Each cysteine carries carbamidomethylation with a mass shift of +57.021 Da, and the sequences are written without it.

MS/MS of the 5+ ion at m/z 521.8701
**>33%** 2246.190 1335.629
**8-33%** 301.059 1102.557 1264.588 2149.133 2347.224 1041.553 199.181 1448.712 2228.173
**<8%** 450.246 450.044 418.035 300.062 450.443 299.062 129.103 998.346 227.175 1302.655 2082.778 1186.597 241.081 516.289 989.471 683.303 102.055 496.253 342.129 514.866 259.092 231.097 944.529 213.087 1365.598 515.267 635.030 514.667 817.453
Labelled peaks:
944.529 → y8
2149.133 → y19
2246.190 → y20
450.044 → y20⁵⁺
2347.224 → y21
259.092 → b2
129.103 → y1-H2O
2228.173 → y20-H2O
241.081 → b2-H2O
342.129 → b3-H2O
102.055 → a1
231.097 → a2
450.246 → int(HQLA)
Best hit: EETPGQRPAVTETHQLAELNEKK
Match confidence: toss-up, 60%

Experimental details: Species sampled: Homo sapiens. Conditions of this sample: strain: HCT116; material: cells; treatment: DSP crosslinking; extract: immunoprecipitation, on-bead tryptic digest. Digestion: trypsin. Spectrometer: Q Exactive Plus. The peak lists were processed by MaxQuant, which moves fragments of known charge to their 1+ m/z.